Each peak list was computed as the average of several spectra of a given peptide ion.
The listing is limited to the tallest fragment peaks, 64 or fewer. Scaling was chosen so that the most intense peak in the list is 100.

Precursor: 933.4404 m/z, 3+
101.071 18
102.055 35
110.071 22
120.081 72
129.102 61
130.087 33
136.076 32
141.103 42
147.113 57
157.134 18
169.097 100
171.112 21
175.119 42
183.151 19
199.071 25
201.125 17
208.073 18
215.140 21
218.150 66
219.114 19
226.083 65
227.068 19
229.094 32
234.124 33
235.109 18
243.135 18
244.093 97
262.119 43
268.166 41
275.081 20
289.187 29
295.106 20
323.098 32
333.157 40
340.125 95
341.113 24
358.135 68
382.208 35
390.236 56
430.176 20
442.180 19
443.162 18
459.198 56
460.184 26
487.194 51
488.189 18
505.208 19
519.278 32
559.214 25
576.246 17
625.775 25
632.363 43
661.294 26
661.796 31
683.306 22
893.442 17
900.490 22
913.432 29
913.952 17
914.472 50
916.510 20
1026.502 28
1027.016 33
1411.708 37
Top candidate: ENNFALPAVNC(cam)VGTD(ph)SINAVLETAAK
Chance of being right: 90%
PTMs: carbamidomethylation on C11 and phosphorylation on D15
Formula: C116H189N32O44PS
Intensity explained: 67%
Source protein: Fructose-bisphosphate aldolase class 2 (fbaA, P0AB71)
Position in protein: 27-52
Species: Escherichia coli
Assigned peaks: a1 at 102.055; Imm-F at 120.081; y1-H2O at 129.102; y1-NH3 at 130.087; int(PA-CO) at 141.103; y1 at 147.113; int(PA) at 169.097; int(AV) at 171.112; y2-NH3 at 201.125; int(LE-CO) at 215.140; y2 at 218.150; int(FA) at 219.114; b2-H2O at 226.083; b2-NH3 at 227.068; int(NN) at 229.094; int(NF-CO) at 234.124; int(LE) at 243.135; b2 at 244.093; int(NF) at 262.119; int(PAV) at 268.166; int(NC(cam)) at 275.081; y3 at 289.187; int(NFA) at 333.157; b3-H2O at 340.125; b3-NH3 at 341.113; b3 at 358.135; int(PAVN) at 382.208; y4 at 390.236; b4-H2O at 487.194; b4-H2O isotope at 488.189; b4 at 505.208; y5 at 519.278; b5-NH3 at 559.214; b5 at 576.246; y6 at 632.363; y9 at 916.510

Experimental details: Organism(s): Escherichia coli. How were the ions fragmented? By HCD.